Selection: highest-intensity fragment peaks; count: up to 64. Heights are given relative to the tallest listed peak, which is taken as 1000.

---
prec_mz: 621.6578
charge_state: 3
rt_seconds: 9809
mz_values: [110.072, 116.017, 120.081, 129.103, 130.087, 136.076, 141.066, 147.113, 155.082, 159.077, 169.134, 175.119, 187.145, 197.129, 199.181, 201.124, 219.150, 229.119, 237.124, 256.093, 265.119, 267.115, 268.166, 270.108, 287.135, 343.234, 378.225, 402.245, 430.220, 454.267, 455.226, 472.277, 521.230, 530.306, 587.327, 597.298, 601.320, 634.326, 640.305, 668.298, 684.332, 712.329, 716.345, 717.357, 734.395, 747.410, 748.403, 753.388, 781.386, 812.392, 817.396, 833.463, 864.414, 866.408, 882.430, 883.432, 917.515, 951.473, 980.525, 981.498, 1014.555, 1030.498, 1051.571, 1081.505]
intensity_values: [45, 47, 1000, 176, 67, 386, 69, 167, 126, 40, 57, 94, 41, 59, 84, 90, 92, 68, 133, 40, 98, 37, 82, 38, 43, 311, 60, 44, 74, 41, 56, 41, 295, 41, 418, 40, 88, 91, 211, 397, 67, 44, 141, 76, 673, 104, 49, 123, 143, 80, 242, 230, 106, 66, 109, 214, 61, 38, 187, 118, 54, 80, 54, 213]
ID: [+43.0058]-KDPATQQAFVFGQNLR
Assignment confidence: 99%
Modified residues: carbamylation on the N-terminus; Chemical formula: C82H127N25O25; Theoretical neutral mass: 1861.9435 Da; Precursor error: +4.3 ppm; Backbone bonds with an ion: 11 of 15; From protein: Ran-binding protein 3 (RANBP3, Q9H6Z4); Taxon: Homo sapiens; Observed mass: 1861.952 Da; Residues whose order the peaks leave open: K1-D2, P3-A4, T5-Q6, N14-L15
Fragment annotation: 120.081 -> immonium F, 734.395 -> y6+, 587.327 -> y5+, 833.463 -> y7+, 883.432 -> b8+, 980.525 -> y8+, 175.119 -> y1+, 1030.498 -> b9+, 812.392 -> b7+, 684.332 -> b6+, 866.408 -> b8-NH3+, 455.226 -> b4+, 1051.571 -> y9+, 402.245 -> y3+, 287.135 -> b2+, 530.306 -> y4+, 597.298 -> internal PATQQA, 270.108 -> b2-NH3+

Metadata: The sample was taken from Homo sapiens. Cleaved with trypsin. For these spectra the fragmentation method was HCD.